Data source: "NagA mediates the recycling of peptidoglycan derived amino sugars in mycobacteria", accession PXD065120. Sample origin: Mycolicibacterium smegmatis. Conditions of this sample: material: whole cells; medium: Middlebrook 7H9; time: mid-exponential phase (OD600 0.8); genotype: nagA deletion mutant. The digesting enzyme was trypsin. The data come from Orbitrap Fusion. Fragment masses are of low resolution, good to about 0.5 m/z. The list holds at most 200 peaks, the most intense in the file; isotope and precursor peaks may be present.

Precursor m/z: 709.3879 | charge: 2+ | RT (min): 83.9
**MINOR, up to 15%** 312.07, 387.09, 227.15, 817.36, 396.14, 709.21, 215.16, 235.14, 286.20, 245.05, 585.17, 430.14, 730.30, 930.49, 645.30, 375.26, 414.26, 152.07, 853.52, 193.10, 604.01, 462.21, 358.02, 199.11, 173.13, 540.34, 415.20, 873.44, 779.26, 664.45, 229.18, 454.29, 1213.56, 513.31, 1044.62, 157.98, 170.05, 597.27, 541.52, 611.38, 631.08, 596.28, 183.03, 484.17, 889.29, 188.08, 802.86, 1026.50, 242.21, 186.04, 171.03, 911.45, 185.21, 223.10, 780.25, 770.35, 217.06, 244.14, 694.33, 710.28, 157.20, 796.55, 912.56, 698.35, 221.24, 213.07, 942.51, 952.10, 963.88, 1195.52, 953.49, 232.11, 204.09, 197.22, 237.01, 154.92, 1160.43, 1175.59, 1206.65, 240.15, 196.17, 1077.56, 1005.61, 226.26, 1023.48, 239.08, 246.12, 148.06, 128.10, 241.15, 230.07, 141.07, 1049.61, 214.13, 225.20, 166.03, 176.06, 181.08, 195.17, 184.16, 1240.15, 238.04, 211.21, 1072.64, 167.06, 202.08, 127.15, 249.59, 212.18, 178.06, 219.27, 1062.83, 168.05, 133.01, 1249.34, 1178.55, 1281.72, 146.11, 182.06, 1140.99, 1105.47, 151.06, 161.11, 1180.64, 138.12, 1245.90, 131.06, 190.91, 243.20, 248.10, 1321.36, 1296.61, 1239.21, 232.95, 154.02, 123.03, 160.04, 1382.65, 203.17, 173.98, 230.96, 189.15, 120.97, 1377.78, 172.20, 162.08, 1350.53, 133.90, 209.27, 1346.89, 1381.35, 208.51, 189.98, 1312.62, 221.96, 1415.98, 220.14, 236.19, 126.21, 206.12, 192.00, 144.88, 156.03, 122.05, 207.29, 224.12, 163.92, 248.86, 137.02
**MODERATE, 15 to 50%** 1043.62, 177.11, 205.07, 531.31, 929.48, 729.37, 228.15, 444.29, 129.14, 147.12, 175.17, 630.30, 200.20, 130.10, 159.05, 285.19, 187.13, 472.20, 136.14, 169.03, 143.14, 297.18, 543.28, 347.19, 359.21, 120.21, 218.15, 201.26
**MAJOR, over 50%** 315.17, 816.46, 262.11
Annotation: y1 at 147.12; y2 at 218.15; y3 at 315.17; y4 at 430.14; y5 at 531.31; y6 at 630.30; y7 at 729.37; y8 at 816.46; y9 at 929.48; y10 at 1043.62; y12 at 1213.56; b2 at 205.07; b3 at 262.11; b4 at 375.26; y1-H2O at 129.14; y2-H2O at 200.20; y3-H2O at 297.18; y10-NH3 at 1026.50; b2-H2O at 187.13; b3-H2O at 244.14; b5-NH3 at 472.20; b8-H2O at 770.35; a2 at 177.11; a4 at 347.19; y5-H2O or y10-H2O^2 at 513.31; F immonium at 120.21; y7 isotope at 730.30; y8 isotope at 817.36; y9 isotope at 930.49; y10 isotope at 1044.62
Ranking:
- GFGLNLSVVTDPAK, probability 0.99
Mods: none | Monoisotopic mass: 1416.7613 Da | Mass error: -0.0 ppm | Cleavages seen: 12 of 13 | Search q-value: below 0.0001 | Precursor neutral mass: 1416.761 Da | Order not shown by the fragments: G1-F2